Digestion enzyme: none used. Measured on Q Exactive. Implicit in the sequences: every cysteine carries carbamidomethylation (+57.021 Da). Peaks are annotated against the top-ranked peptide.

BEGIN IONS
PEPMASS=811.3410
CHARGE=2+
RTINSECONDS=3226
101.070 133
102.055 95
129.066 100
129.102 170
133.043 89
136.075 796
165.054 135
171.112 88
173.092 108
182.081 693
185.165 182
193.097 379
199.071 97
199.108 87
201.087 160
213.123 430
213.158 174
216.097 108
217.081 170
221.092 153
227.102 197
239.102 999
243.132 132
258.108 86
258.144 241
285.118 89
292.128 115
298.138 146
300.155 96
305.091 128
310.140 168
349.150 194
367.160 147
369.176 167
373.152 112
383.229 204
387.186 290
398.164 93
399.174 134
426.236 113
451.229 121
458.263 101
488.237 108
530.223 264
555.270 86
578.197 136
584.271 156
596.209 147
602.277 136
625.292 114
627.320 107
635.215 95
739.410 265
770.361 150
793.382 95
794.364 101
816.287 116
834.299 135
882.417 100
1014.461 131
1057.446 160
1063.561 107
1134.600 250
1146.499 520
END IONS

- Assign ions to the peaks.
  {"182.08": "y1+", "239.10": "y2+", "310.14": "y3+", "367.16": "y4+", "530.22": "y5+", "834.30": "y8+", "258.14": "b3+", "387.19": "b4+", "602.28": "b6+", "221.09": "y2-H2O+", "292.13": "y3-H2O+", "349.15": "y4-H2O+", "369.18": "b4-H2O+", "584.27": "b6-H2O+", "770.36": "b8-H2O+", "300.16": "int. GLE", "305.09": "int. SGC", "101.07": "imm(Q)", "102.06": "imm(E)", "133.04": "imm(C(cam))", "136.08": "imm(Y)"}

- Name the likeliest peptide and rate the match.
  SGLESQSVSGCYGAGY, very strong

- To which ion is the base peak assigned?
  Ion: y2+. m/z: 239.102. Corresponds to the last 2 residues (GY), charge 1+.